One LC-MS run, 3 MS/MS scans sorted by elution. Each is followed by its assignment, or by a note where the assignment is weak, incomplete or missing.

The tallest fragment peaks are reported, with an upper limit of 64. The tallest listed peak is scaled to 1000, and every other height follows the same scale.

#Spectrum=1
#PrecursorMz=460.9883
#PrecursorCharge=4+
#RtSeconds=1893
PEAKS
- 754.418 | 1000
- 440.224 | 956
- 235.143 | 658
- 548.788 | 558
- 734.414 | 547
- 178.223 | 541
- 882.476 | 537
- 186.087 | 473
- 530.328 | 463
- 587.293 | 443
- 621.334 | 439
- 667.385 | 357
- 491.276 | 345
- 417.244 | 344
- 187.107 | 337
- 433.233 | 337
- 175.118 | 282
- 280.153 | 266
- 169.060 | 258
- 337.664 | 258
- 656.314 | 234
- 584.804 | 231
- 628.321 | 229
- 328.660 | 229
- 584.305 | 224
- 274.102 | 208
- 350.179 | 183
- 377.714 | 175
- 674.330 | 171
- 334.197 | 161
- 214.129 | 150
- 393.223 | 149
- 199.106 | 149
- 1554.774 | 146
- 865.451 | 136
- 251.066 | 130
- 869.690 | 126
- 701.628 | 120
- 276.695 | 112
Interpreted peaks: nothing assigned
Assignment: none found

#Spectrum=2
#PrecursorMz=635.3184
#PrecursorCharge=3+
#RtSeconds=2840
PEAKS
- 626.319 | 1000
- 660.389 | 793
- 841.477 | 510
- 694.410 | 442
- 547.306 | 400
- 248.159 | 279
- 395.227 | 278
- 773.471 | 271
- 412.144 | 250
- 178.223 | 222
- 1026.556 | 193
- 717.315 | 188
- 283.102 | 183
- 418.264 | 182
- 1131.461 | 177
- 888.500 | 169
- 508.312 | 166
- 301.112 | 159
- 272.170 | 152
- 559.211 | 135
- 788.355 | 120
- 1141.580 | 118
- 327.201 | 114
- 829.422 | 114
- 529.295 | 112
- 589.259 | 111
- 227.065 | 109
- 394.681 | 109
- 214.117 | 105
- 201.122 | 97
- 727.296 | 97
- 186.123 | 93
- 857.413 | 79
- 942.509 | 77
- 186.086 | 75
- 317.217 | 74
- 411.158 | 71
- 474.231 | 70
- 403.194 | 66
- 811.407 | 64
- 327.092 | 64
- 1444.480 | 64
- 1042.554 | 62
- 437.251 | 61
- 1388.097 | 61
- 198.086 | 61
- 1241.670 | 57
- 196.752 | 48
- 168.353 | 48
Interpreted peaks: 186.09 [int(AGG)]; 201.12 [y4-NH3++]; 317.22 [y3+]; 403.19 [b4+]; 418.26 [y4+]; 474.23 [b5+]; 529.30 [y5-H2O+]; 547.31 [y5+]; 589.26 [b6+]; 660.39 [y6+]; 717.32 [b7+]; 773.47 [y7+]; 788.36 [b8+]; 888.50 [y8+]; 1131.46 [b12+]
Assignment: APSFADQAGGNDLLETGIK
Estimated probability: 0.99

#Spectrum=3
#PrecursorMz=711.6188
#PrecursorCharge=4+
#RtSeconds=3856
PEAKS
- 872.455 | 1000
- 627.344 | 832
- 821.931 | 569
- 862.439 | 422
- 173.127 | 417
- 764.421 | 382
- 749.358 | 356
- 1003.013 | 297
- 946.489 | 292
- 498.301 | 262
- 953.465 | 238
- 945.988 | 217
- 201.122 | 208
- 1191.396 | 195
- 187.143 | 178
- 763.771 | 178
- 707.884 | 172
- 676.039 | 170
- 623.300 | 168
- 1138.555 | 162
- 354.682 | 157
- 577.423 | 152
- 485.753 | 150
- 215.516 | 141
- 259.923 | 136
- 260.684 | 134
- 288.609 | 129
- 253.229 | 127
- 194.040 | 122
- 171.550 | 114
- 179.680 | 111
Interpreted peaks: 498.30 [b4+]; 627.34 [b5+]; 707.88 [y11++]; 764.42 [y12++]; 821.93 [y13++]; 872.46 [y14++]; 945.99 [y15++]; 946.49 [y15++ isotope]; 953.47 [b8+]; 1003.01 [y16++]
Assignment: LRVEEPDNFTDIQEVEQEIER(+14.02)LK
Estimated probability: 0.10
Could also be: LRVEEPDNFTDIQEVEQE(+14.02)IERLK (prob. 0.05); LRVEEPDNFTDIQEVEQEIE(+14.02)RLK (prob. 0.05); LRVEEPDNFTDIQE(+14.02)VEQEIERLK (prob. 0.05)

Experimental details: The digestion used trypsin. Run on Orbitrap Fusion Lumos, fragmented with HCD.